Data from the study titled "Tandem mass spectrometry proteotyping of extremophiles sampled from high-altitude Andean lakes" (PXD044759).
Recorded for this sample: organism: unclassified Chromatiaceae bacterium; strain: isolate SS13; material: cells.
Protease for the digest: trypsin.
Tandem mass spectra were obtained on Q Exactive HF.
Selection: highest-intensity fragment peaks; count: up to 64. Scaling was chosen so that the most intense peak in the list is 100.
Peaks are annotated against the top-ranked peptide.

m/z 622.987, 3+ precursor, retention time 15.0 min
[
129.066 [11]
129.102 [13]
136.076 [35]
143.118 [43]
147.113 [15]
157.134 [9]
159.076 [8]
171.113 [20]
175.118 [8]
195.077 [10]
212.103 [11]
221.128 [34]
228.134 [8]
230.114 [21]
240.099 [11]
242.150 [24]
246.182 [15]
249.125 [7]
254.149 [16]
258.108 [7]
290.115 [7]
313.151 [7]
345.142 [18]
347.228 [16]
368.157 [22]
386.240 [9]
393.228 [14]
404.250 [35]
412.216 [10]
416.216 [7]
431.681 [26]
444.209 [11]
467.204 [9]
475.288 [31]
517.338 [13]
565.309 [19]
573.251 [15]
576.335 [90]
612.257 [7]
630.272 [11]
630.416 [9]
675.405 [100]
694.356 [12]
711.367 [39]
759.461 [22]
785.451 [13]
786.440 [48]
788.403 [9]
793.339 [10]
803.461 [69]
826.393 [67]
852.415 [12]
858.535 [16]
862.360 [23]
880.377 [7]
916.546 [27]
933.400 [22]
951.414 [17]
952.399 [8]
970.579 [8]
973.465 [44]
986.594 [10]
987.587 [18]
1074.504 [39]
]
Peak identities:
| m/z | ion |
|---|---|
| 675.405 | y7 |
| 576.335 | y6 |
| 803.461 | y8 |
| 786.440 | y8-NH3 |
| 136.076 | imm. Y |
| 404.250 | y4 |
| 475.288 | y5 |
| 916.546 | y9 |
| 242.150 | int(LQ) |
| 862.360 | b8-H2O |
| 933.400 | b9-H2O |
| 230.114 | b2 |
| 987.587 | y10 |
| 345.142 | b3 |
| 951.414 | b9 |
| 347.228 | y3 |
| 573.251 | b5 |
| 147.113 | y1 |
| 246.182 | y2 |
| 393.228 | y8-H2O(2+) |
| 129.102 | y1-H2O |
| 785.451 | y8-H2O |
| 630.272 | b6 |
| 212.103 | b2-H2O |
| 444.209 | b4 |
| 129.066 | int(AG) |
| 793.339 | b7 |
| 386.240 | y4-H2O |
| 159.076 | int(SA) |
| 228.134 | int(QV) |
| 416.216 | a4 |
| 880.377 | b8 |
| 612.257 | b6-H2O |
Possible sequences:
  TQDVEGYSALQVTAGTVK - confident, 99%
Chemical formula: C80H131N21O30 | Monoisotopic mass: 1865.9371 Da | Explained intensity: 58% | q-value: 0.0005 | Order not fixed by the main ion series: T1-Q2